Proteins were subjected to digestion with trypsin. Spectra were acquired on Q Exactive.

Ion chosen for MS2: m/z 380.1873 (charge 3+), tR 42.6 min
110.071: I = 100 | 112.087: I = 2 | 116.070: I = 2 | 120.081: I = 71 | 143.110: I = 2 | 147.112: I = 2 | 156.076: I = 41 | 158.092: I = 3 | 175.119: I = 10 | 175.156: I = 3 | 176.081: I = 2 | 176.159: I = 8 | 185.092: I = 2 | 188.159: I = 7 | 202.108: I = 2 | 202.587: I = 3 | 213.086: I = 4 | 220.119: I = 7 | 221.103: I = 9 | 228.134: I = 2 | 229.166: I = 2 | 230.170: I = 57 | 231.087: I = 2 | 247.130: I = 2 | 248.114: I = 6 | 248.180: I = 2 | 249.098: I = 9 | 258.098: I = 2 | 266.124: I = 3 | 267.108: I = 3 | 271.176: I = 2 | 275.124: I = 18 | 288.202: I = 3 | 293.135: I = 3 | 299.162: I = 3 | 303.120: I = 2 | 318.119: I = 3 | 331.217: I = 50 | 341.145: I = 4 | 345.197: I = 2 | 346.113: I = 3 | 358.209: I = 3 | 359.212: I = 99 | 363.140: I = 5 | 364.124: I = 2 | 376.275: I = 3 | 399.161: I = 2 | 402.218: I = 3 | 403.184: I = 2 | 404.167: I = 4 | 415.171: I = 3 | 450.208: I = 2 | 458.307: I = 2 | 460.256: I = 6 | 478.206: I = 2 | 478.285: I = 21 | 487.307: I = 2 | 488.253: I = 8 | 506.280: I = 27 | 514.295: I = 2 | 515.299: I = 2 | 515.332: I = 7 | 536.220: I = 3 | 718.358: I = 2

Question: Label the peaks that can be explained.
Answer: 156.08: y1 +H; 293.14: y2 +H; 536.22: y4 +DQ; 359.21: b1 +(+229.16)-E; 506.28: b2 +F; 718.36: b4 +PD; 275.12: y2-H2O; 403.18: y3-H2O; 404.17: y3-NH3; 202.59: y3-NH3++; 331.22: a1; 478.29: a2; 185.09: internal PD-CO; 213.09: internal PD; 266.12: internal QH; 341.15: internal PDQ; 478.21: internal PDQH; 110.07: immonium H; 120.08: immonium F; 230.17: intact tag

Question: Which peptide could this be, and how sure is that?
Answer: (+229.16)-EFPDQHH (99%)

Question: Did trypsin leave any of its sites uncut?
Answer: Zero missed sites.

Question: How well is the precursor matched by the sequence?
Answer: The error is -0.5 ppm relative to the theoretical m/z of 380.1875.

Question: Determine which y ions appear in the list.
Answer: y1, y2 and y4.